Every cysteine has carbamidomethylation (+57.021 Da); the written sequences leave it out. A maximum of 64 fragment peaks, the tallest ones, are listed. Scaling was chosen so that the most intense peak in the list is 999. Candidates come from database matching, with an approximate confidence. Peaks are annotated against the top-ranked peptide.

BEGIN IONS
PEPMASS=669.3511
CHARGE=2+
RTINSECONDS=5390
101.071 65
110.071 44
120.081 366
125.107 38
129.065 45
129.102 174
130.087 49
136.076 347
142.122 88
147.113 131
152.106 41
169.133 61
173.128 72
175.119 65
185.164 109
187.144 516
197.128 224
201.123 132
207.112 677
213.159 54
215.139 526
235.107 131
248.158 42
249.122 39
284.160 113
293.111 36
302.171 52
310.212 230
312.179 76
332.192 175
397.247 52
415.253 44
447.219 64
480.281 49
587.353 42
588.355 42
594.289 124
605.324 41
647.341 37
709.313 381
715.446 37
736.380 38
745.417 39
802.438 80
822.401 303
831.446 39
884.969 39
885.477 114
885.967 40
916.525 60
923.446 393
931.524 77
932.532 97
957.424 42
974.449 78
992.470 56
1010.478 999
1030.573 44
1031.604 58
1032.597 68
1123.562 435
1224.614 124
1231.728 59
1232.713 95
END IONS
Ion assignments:
mz,ion
147.113,y1 +K
332.192,y3 +GQ
447.219,y4 +D
594.289,y5 +F
709.313,y6 +D
822.401,y7 +I
923.446,y8 +T
1010.478,y9 +S
1123.562,y10 +I
1224.614,y11 +T
215.139,b2 +LT
415.253,b4 +IS
129.102,y1-H2O
130.087,y1-NH3
992.470,y9-H2O
197.128,b2-H2O
310.212,b3-H2O
397.247,b4-H2O
187.144,a2
173.128,internal IS-CO
201.123,internal IS
284.160,internal TIS-H2O
302.171,internal TIS
101.071,Q immonium
120.081,F immonium
Sequence: LTISTIDFDGQK (99%)
Modifications: none; Calculated mass: 1336.6874 Da; Precursor error: +0.2 ppm; Intensity explained: 64%; Residues the ladder does not order: G10-Q11

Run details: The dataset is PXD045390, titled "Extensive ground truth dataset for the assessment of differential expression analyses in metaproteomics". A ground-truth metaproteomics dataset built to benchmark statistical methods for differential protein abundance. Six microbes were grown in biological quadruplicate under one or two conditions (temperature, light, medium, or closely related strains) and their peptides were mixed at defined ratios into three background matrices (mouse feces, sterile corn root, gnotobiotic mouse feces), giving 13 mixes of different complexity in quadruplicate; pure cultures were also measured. Digestion: trypsin. Spectra were acquired by HCD fragmentation; the instrument was Orbitrap Exploris 480.